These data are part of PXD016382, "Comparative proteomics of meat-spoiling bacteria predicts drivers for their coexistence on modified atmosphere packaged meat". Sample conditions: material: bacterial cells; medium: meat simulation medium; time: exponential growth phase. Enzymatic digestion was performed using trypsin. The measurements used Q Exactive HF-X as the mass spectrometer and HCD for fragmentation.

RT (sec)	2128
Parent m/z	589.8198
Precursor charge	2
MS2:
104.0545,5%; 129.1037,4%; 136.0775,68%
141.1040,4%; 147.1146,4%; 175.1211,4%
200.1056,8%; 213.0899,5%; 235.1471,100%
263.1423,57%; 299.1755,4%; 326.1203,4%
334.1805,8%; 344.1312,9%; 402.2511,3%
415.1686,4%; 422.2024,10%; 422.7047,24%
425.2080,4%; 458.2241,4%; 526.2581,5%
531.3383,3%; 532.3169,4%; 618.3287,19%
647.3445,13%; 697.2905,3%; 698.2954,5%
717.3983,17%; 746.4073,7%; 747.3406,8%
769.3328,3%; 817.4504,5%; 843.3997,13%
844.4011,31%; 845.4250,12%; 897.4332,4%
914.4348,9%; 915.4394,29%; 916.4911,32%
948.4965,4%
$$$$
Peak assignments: 175.1211: y1 | 402.2511: y3 | 618.3287: y5 | 717.3983: y6 | 916.4911: y8 | 263.1423: b2 | 334.1805: b3 | 235.1471: a2 | 200.1056: int(AQ) | 299.1755: int(VAQ) | 136.0775: immonium Y
Best candidate: YVAQVSEINR
Assignment confidence: very strong, 99%
Runners-up: none found
Modified residues: none
Chemical formula: C51H83N15O17
Theoretical neutral mass: 1177.6091 Da
Error: +13.5 ppm
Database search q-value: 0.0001
Neutral mass: 1177.625 Da
Residues whose order the peaks leave open: Y1-V2, S6-E7, I8-N9
Probably mixed in: YVAPGYTYDK, charge 2, m/z 588.79; its peaks: 147.1146: y1 | 425.2080: y3 | 526.2581: y4 | 843.3997: y7 | 914.4348: y8 | 915.4394: b8